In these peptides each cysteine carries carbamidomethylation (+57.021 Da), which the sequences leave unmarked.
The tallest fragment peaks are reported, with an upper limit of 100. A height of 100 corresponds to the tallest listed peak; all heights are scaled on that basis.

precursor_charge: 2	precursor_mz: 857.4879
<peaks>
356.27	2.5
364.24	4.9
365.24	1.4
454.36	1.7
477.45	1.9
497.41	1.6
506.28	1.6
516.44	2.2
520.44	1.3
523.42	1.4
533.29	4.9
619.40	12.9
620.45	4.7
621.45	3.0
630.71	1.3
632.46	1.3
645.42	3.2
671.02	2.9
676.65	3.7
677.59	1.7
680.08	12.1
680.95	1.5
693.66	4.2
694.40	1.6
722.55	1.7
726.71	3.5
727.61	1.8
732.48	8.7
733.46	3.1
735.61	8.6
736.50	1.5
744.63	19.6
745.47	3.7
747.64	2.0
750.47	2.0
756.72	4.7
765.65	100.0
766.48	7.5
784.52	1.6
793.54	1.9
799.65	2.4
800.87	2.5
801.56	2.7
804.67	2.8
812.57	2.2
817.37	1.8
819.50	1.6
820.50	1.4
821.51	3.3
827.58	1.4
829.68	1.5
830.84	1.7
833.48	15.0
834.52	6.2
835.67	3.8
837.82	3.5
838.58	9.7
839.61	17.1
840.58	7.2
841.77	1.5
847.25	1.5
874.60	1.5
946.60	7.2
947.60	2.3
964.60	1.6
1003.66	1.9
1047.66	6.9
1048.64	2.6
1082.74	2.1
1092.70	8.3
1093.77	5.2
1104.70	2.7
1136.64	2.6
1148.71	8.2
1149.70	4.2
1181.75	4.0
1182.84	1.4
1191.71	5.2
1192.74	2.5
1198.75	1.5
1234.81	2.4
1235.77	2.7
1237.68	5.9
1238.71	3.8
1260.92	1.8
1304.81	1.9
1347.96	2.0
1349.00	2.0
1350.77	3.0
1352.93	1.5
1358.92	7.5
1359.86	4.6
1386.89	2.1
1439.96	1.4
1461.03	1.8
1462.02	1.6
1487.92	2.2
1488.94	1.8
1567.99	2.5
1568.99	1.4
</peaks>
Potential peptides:
1. LLT(fo)PITTLTSEQIQK - medium
2. (fo)-LLTPITTLTSEQIQK - very low
Protein match: Collagen alpha-3(VI) chain (COL6A3, P12111) | Precursor neutral mass: 1712.961 Da
Annotation, taking the likeliest candidate: 356.27 b3; 516.44 y4; 645.42 y5; 680.08 y12 2+; 732.48 y6; 733.46 y6 M+1; 735.61 y13-H2O 2+; 744.63 y13 2+; 833.48 y7; 834.52 y7 M+1; 946.60 y8; 947.60 y8 M+1; 1047.66 y9; 1048.64 y9 M+1; 1148.71 y10; 1149.70 y10 M+1; 1358.92 y12; 1359.86 y12 M+1; 1487.92 y13; 1488.94 y13 M+1; 1567.99 b14; 1568.99 b14 M+1

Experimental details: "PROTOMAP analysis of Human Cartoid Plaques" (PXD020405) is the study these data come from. The material is from Homo sapiens. Recorded for this sample: material: carotid atherosclerotic plaque tissue; clinical group: carotid atherosclerosis; method: SDS-PAGE in-gel tryptic digest, label-free LC-MS/MS; fraction: gel band 1. Peptides were generated by digestion with trypsin. MS2 fragmentation method: CID. Fragment m/z values are accurate only to about 0.5.